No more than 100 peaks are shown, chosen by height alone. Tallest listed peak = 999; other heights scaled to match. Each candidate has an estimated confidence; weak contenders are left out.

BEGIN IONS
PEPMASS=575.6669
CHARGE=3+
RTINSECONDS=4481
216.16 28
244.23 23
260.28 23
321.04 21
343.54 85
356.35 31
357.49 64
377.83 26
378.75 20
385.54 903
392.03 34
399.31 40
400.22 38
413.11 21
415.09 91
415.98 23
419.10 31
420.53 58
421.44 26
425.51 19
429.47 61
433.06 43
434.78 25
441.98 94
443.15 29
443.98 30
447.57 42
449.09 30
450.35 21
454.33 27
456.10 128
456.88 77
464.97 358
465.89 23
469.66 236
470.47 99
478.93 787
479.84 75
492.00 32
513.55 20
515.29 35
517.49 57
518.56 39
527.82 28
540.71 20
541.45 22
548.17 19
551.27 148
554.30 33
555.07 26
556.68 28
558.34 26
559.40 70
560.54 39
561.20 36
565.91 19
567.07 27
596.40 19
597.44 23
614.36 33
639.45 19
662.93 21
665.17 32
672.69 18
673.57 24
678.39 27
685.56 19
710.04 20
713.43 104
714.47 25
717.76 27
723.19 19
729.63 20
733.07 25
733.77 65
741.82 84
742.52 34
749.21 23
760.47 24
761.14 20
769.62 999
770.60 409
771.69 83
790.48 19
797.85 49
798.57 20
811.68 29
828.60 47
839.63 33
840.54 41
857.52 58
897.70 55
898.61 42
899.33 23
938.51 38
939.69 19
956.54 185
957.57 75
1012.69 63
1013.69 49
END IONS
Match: [+57.0215]-WKELVDGAPLWLLK
Chance of being right: 75%
Other candidates: WKE[+57.0215]LVDGAPLWLLK, 5%
Positional isomers that this scan does not fully resolve.
Interpreted peaks under the best match:
216.16: a1
244.23: b1
260.28: y2
385.54: y6^2+
415.09: b6^2+
469.66: b8-H2O^2+
478.93: b8^2+
559.40: y4
614.36: b4
713.43: b5
714.47: b5 13C
741.82: y13^2+
769.62: y6
770.60: y6 13C
840.54: y7
956.54: b8
957.57: b8 13C
1012.69: y9
1013.69: y9 13C

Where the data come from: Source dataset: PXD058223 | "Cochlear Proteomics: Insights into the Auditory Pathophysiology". Sample species: Mus musculus. Cleaved with trypsin. The measurements used LTQ Orbitrap Velos as the mass spectrometer and CID for fragmentation. Fragment tolerance: 0.5 m/z.